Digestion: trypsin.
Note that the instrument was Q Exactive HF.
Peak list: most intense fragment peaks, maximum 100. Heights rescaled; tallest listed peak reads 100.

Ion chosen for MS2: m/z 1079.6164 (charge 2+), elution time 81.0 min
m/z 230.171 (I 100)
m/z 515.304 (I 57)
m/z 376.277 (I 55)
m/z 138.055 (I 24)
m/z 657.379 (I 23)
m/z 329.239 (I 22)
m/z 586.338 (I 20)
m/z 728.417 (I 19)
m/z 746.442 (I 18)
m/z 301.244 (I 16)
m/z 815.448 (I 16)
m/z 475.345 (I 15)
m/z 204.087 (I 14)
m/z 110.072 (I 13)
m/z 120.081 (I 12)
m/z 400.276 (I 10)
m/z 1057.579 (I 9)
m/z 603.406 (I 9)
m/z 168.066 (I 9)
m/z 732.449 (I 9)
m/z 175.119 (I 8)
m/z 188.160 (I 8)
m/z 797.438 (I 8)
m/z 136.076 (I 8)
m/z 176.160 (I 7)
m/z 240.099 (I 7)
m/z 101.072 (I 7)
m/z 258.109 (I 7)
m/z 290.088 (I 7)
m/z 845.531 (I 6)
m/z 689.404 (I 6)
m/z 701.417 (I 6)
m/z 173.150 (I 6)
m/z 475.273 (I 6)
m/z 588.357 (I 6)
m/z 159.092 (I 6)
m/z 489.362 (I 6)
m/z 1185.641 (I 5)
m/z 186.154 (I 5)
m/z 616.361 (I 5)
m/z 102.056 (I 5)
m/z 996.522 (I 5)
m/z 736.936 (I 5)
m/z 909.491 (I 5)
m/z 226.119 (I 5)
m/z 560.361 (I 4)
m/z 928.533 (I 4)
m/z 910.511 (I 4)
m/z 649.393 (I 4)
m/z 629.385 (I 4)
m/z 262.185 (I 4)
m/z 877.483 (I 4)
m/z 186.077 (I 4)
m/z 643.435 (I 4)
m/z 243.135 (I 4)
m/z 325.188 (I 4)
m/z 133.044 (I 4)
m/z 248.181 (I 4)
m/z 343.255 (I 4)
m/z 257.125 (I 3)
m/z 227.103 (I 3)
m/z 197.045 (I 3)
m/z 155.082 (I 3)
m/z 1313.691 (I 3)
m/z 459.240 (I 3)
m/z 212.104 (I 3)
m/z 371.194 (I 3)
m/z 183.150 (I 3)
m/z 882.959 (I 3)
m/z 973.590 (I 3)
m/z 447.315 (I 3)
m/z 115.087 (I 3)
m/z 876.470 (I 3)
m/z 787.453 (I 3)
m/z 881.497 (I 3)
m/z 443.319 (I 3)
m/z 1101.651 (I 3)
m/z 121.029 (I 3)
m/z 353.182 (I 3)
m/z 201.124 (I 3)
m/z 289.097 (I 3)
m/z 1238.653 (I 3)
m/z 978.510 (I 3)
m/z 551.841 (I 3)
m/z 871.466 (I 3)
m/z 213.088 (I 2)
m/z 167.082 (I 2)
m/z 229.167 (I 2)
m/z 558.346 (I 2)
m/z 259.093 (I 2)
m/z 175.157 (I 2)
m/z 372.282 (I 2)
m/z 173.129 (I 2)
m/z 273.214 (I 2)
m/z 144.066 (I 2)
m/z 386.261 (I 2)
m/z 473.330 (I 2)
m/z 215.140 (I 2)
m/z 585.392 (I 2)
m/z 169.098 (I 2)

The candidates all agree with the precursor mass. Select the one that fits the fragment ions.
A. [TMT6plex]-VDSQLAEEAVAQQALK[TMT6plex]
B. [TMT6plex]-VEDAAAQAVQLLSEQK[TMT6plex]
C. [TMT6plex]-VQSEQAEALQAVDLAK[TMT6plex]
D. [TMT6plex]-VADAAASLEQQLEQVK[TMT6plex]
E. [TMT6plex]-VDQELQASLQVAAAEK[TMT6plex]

Option D: [TMT6plex]-VADAAASLEQQLEQVK[TMT6plex].

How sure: 0.99
Assignments:
101.07 → immonium Q
102.06 → immonium E
173.13 → int SL-28
201.12 → int SL
215.14 → int LE-28
230.17 → intact tag
240.10 → int EQ-18
243.14 → int LE
257.13 → int QQ
258.11 → int EQ
301.24 → a1
329.24 → b1
353.18 → int LEQ-18
371.19 → int LEQ
372.28 → a2
376.28 → y1
400.28 → b2
475.35 → y2
515.30 → b3
558.35 → a4
585.39 → y3-18
586.34 → b4
603.41 → y3
629.39 → a5
657.38 → b5
728.42 → b6
732.45 → y4
787.45 → a7
797.44 → b7-18
815.45 → b7
845.53 → y5
871.47 → y14-17^2
928.53 → b8
973.59 → y6
1057.58 → b9
1101.65 → y7
1185.64 → b10
1313.69 → b11